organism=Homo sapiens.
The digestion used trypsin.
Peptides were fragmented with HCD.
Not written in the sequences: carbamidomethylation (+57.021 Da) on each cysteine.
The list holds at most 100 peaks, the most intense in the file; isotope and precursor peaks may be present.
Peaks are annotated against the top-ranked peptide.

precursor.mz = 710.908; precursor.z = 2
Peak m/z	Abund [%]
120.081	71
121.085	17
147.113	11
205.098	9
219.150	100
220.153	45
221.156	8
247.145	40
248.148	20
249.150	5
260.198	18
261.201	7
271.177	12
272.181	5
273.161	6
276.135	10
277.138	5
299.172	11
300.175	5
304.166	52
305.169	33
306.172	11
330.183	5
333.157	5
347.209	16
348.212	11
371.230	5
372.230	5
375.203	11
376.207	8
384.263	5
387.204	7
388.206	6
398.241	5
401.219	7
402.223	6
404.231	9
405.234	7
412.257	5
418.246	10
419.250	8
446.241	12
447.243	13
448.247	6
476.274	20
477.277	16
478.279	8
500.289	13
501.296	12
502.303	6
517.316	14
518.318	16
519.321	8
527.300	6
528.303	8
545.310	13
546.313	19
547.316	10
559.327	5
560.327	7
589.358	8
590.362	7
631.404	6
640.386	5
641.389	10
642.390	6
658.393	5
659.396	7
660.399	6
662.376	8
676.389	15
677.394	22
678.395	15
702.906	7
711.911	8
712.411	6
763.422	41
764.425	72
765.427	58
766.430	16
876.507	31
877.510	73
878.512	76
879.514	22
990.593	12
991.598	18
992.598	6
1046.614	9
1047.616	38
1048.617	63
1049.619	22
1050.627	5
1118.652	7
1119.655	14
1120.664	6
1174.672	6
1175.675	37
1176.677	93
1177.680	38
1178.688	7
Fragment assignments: 147.113 -> y1, 260.198 -> y2, 476.274 -> y4, 589.358 -> y5, 676.389 -> y6, 763.422 -> y7, 876.507 -> y8, 1046.614 -> y10, 559.327 -> y11²⁺, 1174.672 -> y12, 247.145 -> b2, 304.166 -> b3, 375.203 -> b4, 545.310 -> b6, 658.393 -> b7, 371.230 -> y3-H2O, 527.300 -> b6-H2O, 640.386 -> b7-H2O, 219.150 -> a2, 347.209 -> a4, 517.316 -> a6, 276.135 -> internal FGA, 299.172 -> internal GAGL, 333.157 -> internal FGAG, 120.081 -> F immonium, 121.085 -> F immonium M+1, 261.201 -> y2 M+1, 300.175 -> internal GAGL M+1
Possible identities:
  VFGAGLLSSISELK | 0.99
Mods: none
Calculated mass: 1419.7973 Da
Matched intensity: 31%
Protein: Tryptophan 5-hydroxylase 1 (TPH1, P17752)
Protein positions: 329-342
Observed mass: 1419.801 Da
Order taken from the database: V1-F2, G5-L6, S11-E12